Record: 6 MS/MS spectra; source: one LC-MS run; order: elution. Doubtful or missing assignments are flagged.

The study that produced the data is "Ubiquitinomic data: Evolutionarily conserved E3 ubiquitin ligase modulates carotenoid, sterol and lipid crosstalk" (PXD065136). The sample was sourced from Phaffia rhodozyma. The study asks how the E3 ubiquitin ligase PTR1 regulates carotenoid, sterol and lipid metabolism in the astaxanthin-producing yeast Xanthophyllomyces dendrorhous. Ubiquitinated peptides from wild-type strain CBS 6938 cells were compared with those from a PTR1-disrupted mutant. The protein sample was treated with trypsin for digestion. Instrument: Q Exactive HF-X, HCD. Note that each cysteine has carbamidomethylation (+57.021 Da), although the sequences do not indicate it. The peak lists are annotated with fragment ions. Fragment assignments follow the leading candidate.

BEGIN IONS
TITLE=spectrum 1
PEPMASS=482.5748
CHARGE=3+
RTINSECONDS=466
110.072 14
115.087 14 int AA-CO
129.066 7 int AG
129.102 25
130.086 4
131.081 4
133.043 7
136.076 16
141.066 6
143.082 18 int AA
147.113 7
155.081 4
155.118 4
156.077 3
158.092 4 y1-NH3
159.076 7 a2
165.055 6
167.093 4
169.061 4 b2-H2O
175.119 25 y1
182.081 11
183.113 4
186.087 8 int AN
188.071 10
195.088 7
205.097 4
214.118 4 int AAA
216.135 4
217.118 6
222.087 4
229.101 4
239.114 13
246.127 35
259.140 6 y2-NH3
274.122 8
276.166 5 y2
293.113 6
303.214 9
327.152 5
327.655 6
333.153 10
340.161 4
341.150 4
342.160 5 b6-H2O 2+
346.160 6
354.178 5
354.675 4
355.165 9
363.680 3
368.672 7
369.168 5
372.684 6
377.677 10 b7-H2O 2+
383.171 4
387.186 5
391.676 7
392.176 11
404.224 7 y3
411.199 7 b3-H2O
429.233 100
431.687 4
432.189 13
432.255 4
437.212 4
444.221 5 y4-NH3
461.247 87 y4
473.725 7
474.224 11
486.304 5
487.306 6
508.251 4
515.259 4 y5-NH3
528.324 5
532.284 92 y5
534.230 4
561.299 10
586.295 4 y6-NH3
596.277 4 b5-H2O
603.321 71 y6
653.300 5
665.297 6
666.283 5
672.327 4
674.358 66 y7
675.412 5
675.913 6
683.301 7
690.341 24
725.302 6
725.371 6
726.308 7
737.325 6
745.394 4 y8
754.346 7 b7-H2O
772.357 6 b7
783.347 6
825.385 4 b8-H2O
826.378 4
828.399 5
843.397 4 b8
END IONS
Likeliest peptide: EGK[GG]ANSAAAAGQTR, 0.99
Formula: C56H96N22O23

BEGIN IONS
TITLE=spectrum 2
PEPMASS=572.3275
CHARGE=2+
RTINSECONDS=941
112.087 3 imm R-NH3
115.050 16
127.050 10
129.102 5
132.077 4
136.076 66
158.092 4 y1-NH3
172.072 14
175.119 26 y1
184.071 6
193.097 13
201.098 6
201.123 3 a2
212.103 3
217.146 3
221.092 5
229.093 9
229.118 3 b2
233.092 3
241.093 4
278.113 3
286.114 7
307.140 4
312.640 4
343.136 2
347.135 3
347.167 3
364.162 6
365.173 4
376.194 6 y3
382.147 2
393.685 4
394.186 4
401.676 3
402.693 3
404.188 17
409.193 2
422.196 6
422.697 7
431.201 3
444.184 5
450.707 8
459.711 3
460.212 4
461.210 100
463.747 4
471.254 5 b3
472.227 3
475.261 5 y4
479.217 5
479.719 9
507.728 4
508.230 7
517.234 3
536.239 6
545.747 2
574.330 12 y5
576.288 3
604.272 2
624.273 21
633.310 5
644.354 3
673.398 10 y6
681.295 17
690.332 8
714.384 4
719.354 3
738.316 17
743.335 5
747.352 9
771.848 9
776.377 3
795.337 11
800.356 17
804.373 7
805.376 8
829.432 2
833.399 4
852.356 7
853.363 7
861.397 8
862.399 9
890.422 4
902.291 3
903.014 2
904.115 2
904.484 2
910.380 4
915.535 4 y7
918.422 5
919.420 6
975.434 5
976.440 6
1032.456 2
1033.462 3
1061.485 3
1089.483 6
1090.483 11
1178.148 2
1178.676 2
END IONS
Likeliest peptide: VEK[GG]VVVSNR, 0.90
Formula: C48H86N16O16

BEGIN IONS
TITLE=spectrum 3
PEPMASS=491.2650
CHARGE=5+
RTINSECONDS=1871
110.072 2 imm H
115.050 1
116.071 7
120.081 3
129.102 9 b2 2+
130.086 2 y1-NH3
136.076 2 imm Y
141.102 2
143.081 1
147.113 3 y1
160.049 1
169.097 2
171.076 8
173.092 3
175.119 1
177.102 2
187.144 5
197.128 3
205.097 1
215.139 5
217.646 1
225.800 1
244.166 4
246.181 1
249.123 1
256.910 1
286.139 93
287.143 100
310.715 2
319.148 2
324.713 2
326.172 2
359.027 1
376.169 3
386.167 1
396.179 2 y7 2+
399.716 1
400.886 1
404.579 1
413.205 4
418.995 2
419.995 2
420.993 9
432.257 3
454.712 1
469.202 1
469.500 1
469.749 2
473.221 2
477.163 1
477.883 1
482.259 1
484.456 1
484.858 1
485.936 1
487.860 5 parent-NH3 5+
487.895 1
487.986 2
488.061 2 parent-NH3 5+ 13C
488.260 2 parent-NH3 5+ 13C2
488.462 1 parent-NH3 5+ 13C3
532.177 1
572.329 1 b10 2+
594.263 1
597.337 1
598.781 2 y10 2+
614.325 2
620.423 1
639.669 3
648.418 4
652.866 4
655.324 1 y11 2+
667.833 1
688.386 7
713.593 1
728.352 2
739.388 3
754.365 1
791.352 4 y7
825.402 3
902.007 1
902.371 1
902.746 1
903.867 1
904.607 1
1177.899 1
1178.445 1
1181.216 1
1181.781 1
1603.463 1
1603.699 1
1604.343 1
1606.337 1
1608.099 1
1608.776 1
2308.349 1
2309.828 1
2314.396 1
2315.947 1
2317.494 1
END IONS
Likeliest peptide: KKPHVQKPAELNYKPGCICGK, 0.90
Formula: C108H178N32O29S2

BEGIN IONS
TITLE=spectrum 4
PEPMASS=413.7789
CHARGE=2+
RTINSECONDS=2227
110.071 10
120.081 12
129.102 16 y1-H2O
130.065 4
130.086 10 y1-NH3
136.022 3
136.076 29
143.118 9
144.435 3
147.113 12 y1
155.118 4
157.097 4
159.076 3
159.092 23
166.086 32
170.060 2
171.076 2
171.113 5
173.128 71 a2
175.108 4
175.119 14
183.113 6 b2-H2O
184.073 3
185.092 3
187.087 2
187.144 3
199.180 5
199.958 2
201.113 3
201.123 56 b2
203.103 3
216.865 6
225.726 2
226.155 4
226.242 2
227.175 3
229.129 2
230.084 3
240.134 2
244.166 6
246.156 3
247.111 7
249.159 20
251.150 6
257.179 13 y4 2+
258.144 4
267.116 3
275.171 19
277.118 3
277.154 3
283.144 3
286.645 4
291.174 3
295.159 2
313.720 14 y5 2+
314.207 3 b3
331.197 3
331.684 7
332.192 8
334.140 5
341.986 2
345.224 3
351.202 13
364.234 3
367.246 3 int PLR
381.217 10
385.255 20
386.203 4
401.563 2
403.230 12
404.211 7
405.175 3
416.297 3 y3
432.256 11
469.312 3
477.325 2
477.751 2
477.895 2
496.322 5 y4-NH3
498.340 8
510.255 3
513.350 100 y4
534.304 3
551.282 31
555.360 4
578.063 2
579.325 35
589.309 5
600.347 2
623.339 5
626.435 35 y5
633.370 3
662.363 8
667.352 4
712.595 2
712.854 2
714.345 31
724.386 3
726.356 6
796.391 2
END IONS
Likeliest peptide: SLLPLRK, 0.65

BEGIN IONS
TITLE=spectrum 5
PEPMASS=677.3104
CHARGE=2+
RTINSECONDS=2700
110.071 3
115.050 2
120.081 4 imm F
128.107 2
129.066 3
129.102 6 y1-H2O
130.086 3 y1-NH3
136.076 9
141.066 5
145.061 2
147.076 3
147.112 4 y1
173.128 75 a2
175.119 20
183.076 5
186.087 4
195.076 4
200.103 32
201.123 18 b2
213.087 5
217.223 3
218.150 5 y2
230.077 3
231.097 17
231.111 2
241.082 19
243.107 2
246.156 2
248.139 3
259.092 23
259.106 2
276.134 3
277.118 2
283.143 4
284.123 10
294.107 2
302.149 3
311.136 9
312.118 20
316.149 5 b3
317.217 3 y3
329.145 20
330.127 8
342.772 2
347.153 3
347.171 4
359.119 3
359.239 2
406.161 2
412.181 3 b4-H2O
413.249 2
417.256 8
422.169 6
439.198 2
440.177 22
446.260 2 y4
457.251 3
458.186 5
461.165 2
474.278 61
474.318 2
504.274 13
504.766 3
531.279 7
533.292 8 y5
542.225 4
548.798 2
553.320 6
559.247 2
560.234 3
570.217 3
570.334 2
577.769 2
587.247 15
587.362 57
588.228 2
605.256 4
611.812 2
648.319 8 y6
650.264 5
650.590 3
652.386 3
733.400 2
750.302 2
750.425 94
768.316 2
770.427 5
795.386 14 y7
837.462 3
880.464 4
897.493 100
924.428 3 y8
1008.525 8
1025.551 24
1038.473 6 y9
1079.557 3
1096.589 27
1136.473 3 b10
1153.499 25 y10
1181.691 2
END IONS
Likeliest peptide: TVDNEFDSEVAK, 0.99
Formula: C57H88N14O24

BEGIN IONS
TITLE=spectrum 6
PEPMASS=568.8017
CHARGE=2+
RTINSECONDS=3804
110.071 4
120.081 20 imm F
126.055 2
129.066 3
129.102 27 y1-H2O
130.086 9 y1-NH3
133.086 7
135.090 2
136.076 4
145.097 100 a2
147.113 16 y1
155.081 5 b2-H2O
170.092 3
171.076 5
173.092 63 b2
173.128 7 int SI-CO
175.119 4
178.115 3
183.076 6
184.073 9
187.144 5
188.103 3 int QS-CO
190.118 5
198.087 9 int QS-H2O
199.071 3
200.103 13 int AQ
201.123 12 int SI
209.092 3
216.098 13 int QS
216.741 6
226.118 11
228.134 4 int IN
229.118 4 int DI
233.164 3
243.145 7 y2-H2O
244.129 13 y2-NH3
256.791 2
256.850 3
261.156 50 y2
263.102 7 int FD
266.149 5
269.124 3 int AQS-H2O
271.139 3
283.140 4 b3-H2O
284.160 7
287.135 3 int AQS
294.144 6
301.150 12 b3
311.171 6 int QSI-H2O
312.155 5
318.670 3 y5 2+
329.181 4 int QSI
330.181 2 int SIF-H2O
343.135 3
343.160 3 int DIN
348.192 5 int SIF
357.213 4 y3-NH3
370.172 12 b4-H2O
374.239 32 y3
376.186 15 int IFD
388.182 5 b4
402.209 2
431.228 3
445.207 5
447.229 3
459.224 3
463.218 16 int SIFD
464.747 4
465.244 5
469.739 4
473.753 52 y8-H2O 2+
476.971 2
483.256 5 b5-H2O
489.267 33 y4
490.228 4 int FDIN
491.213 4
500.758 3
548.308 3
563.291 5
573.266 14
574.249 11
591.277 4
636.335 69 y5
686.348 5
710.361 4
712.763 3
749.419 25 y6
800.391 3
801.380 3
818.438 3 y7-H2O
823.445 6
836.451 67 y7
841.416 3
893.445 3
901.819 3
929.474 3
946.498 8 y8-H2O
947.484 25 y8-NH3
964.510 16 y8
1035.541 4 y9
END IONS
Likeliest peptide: TAQSIFDINK, 0.99
Formula: C50H81N13O17